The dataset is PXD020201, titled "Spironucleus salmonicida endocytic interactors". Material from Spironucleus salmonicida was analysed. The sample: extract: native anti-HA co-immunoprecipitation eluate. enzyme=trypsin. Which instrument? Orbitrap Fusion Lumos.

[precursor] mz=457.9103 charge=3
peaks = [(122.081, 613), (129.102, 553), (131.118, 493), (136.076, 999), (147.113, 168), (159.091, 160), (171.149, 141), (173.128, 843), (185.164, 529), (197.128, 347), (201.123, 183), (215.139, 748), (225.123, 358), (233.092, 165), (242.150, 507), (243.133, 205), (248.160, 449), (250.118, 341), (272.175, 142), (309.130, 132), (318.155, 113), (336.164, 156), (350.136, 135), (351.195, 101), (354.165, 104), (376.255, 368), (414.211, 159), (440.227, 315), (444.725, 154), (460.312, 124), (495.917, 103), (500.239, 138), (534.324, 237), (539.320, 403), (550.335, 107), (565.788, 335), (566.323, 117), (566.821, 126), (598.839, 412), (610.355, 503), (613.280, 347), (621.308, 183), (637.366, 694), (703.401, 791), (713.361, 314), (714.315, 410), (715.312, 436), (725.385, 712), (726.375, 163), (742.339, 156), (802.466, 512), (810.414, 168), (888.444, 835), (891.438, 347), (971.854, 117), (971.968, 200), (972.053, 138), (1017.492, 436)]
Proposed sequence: LQLEYDAYKTK (near certain, 99%)
Chemical formula: C63H98N14O20
Calculated mass: 1370.7082 Da
Error: +0.6 ppm
Share of listed intensity explained: 38%
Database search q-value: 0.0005
Peak annotations:
y1-H2O: 129.102
Y immonium: 136.076
y1: 147.113
b2-NH3: 225.123
b2: 242.150
y2: 248.160
internal-YDA: 350.136
y3: 376.255
y7++: 444.725
y8-H2O++: 500.239
y4: 539.320
y9++: 565.788
y5: 610.355
y10-NH3++: 621.308
y6: 725.385
y7: 888.444
y8: 1017.492